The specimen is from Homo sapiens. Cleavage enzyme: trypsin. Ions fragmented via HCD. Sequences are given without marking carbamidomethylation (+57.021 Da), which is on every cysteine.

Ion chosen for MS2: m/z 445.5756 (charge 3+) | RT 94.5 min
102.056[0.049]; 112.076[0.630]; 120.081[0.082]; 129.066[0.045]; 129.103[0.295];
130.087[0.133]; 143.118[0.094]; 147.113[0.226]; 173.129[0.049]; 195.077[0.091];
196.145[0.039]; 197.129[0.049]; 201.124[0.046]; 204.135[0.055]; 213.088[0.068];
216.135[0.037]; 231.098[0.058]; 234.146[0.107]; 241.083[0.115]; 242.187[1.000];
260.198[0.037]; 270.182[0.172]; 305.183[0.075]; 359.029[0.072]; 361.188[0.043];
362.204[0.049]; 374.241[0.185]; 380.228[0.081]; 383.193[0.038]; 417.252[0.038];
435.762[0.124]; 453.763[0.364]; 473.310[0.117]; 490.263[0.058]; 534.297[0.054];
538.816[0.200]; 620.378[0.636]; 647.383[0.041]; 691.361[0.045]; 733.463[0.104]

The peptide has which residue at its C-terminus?
K, lysine.

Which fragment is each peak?
147.113 -> y1 +K, 234.146 -> y2 +S, 305.183 -> y3 +A, 362.204 -> y4 +G, 490.263 -> y6 +GA, 380.228 -> y8 2+ +RI, 453.763 -> y9 2+ +F, 538.816 -> y11 2+ +GL, 129.103 -> y1-H2O, 130.087 -> y1-NH3, 216.135 -> y2-H2O, 241.083 -> b2-H2O, 102.056 -> a1, 231.098 -> a2, 120.081 -> imm(F)

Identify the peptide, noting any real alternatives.
EEGLFRIGAGASK (99%)